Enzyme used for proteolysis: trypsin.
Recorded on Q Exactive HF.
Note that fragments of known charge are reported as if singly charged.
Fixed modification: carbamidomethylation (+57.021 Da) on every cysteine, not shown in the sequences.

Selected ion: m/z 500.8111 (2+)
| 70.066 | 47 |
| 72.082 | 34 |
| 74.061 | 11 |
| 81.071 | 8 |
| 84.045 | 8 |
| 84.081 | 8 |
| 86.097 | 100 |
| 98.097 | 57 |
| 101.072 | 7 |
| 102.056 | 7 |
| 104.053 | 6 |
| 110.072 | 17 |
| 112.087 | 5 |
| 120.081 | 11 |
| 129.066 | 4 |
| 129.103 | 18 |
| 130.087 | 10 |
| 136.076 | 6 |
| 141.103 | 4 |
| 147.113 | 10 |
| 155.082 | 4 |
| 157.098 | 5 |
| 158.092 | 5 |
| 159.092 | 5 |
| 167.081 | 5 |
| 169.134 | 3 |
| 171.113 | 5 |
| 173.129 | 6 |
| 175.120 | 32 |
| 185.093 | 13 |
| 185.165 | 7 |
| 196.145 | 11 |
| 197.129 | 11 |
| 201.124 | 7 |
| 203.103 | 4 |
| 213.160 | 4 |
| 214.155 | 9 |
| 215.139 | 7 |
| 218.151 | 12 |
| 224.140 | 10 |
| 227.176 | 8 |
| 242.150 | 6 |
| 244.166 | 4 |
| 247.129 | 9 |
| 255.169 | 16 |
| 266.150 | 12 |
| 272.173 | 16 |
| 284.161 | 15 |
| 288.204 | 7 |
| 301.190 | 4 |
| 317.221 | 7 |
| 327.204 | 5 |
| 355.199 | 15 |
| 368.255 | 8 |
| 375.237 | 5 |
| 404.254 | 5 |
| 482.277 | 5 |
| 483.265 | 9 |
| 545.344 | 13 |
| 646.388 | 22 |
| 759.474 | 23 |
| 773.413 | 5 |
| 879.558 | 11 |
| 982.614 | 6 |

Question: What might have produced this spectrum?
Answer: QLLTGLVTR, 0.99

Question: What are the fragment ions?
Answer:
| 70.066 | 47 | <none>
| 72.082 | 34 | <V immonium>
| 74.061 | 11 | <T immonium>
| 81.071 | 8 | <none>
| 84.045 | 8 | <Q-NH3 immonium>
| 84.081 | 8 | <none>
| 86.097 | 100 | <L/I immonium>
| 98.097 | 57 | <none>
| 101.072 | 7 | <a1>
| 102.056 | 7 | <none>
| 104.053 | 6 | <none>
| 110.072 | 17 | <none>
| 112.087 | 5 | <R-NH3 immonium>
| 120.081 | 11 | <none>
| 129.066 | 4 | <none>
| 129.103 | 18 | <none>
| 130.087 | 10 | <none>
| 136.076 | 6 | <none>
| 141.103 | 4 | <none>
| 147.113 | 10 | <none>
| 155.082 | 4 | <none>
| 157.098 | 5 | <none>
| 158.092 | 5 | <y1-NH3>
| 159.092 | 5 | <none>
| 167.081 | 5 | <none>
| 169.134 | 3 | <none>
| 171.113 | 5 | <none>
| 173.129 | 6 | <none>
| 175.120 | 32 | <y1>
| 185.093 | 13 | <none>
| 185.165 | 7 | <none>
| 196.145 | 11 | <none>
| 197.129 | 11 | <none>
| 201.124 | 7 | <none>
| 203.103 | 4 | <none>
| 213.160 | 4 | <none>
| 214.155 | 9 | <a2>
| 215.139 | 7 | <none>
| 218.151 | 12 | <none>
| 224.140 | 10 | <b2-H2O>
| 227.176 | 8 | <none>
| 242.150 | 6 | <b2>
| 244.166 | 4 | <none>
| 247.129 | 9 | <none>
| 255.169 | 16 | <none>
| 266.150 | 12 | <none>
| 272.173 | 16 | <none>
| 284.161 | 15 | <none>
| 288.204 | 7 | <none>
| 301.190 | 4 | <none>
| 317.221 | 7 | <none>
| 327.204 | 5 | <none>
| 355.199 | 15 | <none>
| 368.255 | 8 | <none>
| 375.237 | 5 | <y3>
| 404.254 | 5 | <none>
| 482.277 | 5 | <none>
| 483.265 | 9 | <none>
| 545.344 | 13 | <y5>
| 646.388 | 22 | <y6>
| 759.474 | 23 | <y7>
| 773.413 | 5 | <none>
| 879.558 | 11 | <none>
| 982.614 | 6 | <none>

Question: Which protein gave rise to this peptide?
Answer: Yip1 domain protein (SRIMR7_20680, A0ABY3Z3N5), residues 159 to 167.